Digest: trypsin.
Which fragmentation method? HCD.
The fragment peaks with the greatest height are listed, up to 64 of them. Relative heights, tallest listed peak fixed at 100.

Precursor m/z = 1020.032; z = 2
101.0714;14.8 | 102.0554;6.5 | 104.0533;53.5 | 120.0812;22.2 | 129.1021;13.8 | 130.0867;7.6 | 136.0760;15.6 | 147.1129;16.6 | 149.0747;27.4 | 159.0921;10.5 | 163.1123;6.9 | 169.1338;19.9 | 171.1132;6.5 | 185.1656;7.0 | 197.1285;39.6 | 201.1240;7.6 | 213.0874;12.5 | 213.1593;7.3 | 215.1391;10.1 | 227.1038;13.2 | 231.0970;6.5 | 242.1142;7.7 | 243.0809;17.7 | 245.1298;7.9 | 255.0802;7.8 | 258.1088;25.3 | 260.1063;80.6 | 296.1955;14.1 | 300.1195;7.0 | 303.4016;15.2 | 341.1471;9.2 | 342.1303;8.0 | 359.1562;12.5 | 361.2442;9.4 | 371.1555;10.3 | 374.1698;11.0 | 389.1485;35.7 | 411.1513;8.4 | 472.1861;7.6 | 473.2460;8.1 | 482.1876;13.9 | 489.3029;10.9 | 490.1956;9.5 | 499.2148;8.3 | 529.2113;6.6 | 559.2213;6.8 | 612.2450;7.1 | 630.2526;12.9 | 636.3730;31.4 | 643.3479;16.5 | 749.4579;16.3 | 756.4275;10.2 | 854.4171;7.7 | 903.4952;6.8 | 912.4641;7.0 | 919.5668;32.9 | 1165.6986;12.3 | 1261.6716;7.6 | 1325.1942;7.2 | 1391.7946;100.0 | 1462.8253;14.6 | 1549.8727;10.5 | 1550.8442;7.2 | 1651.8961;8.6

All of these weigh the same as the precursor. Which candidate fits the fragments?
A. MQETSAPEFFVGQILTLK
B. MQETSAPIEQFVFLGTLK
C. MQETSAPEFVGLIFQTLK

Candidate C, MQETSAPEFVGLIFQTLK. Matches among the b and y ions: 9 for A, 8 for B and 13 for C.

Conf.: near certain, 99%
Annotated peaks:
immonium Q	101.0714
immonium E	102.0554
immonium M	104.0533
immonium F	120.0812
y1-H2O	129.1021
y1-NH3	130.0867
y1	147.1129
int GL	171.1132
int TL-H2O	197.1285
int ET-H2O	213.0874
int TL	215.1391
int PE	227.1038
int ET	231.0970
b2-NH3	243.0809
int QE	258.1088
b2	260.1063
int QET-H2O	341.1471
int QET	359.1562
y3	361.2442
int PEF	374.1698
b3	389.1485
b4-H2O	472.1861
y4	489.3029
b4	490.1956
b5-H2O	559.2213
b6-H2O	630.2526
y5	636.3730
int PEFVGL	643.3479
y6	749.4579
y8	919.5668
y10	1165.6986
y12	1391.7946
y13	1462.8253
y14	1549.8727